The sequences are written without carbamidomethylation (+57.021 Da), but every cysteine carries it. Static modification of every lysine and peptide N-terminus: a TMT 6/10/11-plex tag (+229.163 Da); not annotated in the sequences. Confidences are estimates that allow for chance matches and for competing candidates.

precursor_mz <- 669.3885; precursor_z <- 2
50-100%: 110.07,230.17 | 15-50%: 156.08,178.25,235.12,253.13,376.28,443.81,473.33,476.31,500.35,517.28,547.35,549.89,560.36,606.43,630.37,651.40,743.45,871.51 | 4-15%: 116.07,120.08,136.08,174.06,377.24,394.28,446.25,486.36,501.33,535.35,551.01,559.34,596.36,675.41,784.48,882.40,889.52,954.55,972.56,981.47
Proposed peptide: ESALLQTLPH (high, 99%)
Elemental formula: C57[13C]4H101N14[15N]O18 | Matched intensity: 48% | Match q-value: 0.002 | Precursor neutral mass: 1336.762 Da | Specificity: one end was not made by the enzyme | Order not shown by the fragments: E1-S2
Identified fragments:
H immonium	110.07
y1	156.08
tag ion	230.17
y2-H2O	235.12
y2	253.13
b2	446.25
b3	517.28
b4	630.37
b5	743.45
b6	871.51
b7-H2O	954.55
b7	972.56

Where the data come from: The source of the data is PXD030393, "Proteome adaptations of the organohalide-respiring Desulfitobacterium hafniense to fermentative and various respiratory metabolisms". Derived from Desulfitobacterium hafniense DCB-2. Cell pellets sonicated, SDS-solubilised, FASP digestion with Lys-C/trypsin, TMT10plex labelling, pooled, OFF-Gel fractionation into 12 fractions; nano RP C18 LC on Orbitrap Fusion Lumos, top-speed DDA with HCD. Recorded for this sample: strain: DCB-2; material: cells; extract: OFF-Gel peptide fraction; fraction: 05. The proteins underwent trypsin digestion. The measurements used Orbitrap Fusion Lumos as the mass spectrometer and HCD for fragmentation.